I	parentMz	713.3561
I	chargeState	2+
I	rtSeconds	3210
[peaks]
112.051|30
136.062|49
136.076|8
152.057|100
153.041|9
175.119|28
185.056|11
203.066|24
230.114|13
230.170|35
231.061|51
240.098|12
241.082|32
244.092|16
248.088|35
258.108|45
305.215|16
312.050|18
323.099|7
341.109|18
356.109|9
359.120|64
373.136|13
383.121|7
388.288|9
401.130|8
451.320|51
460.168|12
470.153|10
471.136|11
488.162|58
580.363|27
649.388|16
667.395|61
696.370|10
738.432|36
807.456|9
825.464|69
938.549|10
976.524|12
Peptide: DDQEISASEK[TMTpro]
Confidence in the match: 99%
PTMs: a TMTpro tag on K10
Precursor error: +1.5 ppm
Intensity explained: 61%
Bond coverage: 8 of 9
Fragment matches:
- 203.066: a2+
- 230.114: internal QE-CO
- 231.061: b2+
- 240.098: internal QE-H2O
- 244.092: internal DQ
- 258.108: internal QE
- 305.215: tag ion
- 341.109: b3-H2O+
- 359.120: b3+
- 373.136: internal DQE
- 451.320: y1+
- 460.168: a4+
- 470.153: b4-H2O+
- 471.136: b4-NH3+
- 488.162: b4+
- 580.363: y2+
- 649.388: y3-H2O+
- 667.395: y3+
- 738.432: y4+
- 807.456: y5-H2O+
- 825.464: y5+
- 938.549: y6+

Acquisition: Material from Homo sapiens was analysed. Protease for the digest: trypsin. Precursors were fragmented using HCD; instrument: Orbitrap Exploris 480.